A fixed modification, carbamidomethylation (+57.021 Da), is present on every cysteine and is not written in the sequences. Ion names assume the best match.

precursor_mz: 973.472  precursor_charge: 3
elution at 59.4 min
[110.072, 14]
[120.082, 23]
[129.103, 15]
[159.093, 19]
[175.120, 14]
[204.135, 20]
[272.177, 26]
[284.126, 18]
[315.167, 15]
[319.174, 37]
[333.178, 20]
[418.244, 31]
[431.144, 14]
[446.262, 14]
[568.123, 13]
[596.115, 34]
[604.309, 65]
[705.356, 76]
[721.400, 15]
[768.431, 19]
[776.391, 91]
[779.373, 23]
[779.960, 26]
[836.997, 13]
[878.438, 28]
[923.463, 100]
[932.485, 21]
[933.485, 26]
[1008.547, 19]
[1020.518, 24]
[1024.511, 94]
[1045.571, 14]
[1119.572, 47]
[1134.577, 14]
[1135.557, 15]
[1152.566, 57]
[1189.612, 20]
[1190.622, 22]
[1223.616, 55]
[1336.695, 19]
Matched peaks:
  120.082 F immonium
  159.093 W immonium
  175.120 y1
  319.174 y3
  418.244 y4
  604.309 y6
  705.356 y7
  776.391 y8
  923.463 y9
  1024.511 y10
  1152.566 y11
  1223.616 y12
  1336.695 y13
ID: (+43.01)-CNPNGVGPWKLRCLAQTFATGEVSGR
ID confidence: 0.90
Could also be: none found
PTMs: carbamylation on the N-terminus; Theoretical neutral mass: 2917.4076 Da; Share of listed intensity explained: 55%; Backbone bonds with an ion: 11 of 25

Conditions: Organism: Homo sapiens. Ion dissociation was performed by HCD.